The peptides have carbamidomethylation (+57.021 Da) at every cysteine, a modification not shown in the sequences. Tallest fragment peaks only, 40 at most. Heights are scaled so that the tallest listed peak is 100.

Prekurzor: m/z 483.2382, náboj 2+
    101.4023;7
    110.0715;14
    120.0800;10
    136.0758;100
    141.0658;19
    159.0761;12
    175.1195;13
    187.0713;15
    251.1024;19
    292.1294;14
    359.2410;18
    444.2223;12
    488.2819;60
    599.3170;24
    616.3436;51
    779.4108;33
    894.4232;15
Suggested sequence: ADYQEALR, 0.99
PTMs: none | From protein: G-protein coupled receptors family 2 profile 1 domain-containing protein (BV898_06105, A0A1W0WX93) | Precursor neutral mass: 964.462 Da | Order taken from the database: A6-L7
Peak labels:
mz,ion
136.0758,Y immonium
159.0761,a2
175.1195,y1
187.0713,b2
292.1294,internal-YQ
359.2410,y3
488.2819,y4
599.3170,y5-NH3
616.3436,y5
779.4108,y6
894.4232,y7

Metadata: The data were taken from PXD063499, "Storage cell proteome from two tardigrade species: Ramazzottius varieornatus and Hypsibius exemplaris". The study covers Ramazzottius varieornatus and Hypsibius exemplaris. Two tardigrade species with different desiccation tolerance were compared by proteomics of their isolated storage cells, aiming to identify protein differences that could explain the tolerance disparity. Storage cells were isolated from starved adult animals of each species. Cleavage enzyme: trypsin. The fragmentation method was HCD, and the measurements were made on Orbitrap Exploris 480.